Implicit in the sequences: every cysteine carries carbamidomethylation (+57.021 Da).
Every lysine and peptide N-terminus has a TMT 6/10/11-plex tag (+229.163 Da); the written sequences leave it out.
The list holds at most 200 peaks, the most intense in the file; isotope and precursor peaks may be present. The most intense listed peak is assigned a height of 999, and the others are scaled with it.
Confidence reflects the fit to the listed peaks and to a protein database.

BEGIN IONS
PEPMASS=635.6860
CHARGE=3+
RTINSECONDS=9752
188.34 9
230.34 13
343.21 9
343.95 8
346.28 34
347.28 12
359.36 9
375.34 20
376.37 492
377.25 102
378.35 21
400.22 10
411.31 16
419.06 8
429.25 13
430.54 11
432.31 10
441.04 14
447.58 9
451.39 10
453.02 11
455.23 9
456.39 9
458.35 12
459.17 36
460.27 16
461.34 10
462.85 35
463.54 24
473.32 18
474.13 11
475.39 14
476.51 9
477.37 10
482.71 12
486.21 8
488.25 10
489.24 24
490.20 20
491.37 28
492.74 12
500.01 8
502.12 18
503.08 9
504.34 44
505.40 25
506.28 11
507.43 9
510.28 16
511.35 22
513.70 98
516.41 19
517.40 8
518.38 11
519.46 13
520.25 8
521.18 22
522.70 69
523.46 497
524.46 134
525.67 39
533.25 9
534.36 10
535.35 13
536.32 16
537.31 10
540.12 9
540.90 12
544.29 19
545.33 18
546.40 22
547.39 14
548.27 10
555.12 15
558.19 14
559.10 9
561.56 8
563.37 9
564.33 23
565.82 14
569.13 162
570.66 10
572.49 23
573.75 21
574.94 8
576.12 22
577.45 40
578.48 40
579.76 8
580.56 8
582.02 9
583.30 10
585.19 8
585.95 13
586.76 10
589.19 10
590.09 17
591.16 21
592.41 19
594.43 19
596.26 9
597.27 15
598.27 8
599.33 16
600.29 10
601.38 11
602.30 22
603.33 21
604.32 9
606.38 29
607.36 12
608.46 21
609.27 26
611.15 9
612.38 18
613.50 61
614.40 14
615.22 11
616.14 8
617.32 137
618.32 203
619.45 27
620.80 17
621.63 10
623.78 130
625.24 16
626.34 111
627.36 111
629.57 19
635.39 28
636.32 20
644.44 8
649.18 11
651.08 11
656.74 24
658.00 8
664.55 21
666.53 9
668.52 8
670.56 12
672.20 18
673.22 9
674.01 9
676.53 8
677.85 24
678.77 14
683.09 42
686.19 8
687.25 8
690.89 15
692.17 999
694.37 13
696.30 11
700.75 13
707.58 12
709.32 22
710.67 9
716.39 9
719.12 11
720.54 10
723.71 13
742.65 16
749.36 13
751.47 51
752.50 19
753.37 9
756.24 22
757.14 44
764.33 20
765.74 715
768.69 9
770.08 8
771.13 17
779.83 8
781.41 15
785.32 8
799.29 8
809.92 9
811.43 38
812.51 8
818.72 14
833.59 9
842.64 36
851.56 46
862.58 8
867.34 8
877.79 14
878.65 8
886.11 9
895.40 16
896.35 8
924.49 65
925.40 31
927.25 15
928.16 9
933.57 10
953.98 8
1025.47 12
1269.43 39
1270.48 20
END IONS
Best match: M[+15.9949]LSSFLTEDLFK (99%)
Modifications: oxidation on M1
Molecular formula: C82[13C]8H143N15[15N]2O25S
Calculated monoisotopic mass: 1904.0371 Da
Error: -0.5 ppm
Share of listed intensity explained: 54%
Bond coverage: 8 of 11
Measured neutral mass: 1904.036 Da
Assignments:
| m/z | ion |
|---|---|
| 376.37 | y1 +K |
| 523.46 | y2 +F |
| 751.47 | y4 +DL |
| 491.37 | y6 2+ +TE |
| 577.45 | b3 +M[+15.9949]LS |
| 664.55 | b4 +S |
| 811.43 | b5 +F |
| 924.49 | b6 +L |
| 462.85 | b6 2+ |
| 513.70 | b7 2+ +T |
| 692.17 | b10 2+ +EDL |
| 765.74 | b11 2+ +F |
| 618.32 | y3-H2O |
| 569.13 | b8-H2O 2+ |
| 626.34 | b9-H2O 2+ |
| 524.46 | y2 isotope |
| 752.50 | y4 isotope |
| 812.51 | b5 isotope |
| 925.40 | b6 isotope |

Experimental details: The sample material stems from Mus musculus. Experimental condition: strain: C2C12; material: myoblast cells; treatment: APEX-galectin-1 proximity labeling; extract: streptavidin enrichment of biotinylated proteins. Protease used: trypsin. Mass spectrometer: Orbitrap Fusion. Fragmentation method: CID. The fragment scans are low resolution (about ±0.5 m/z).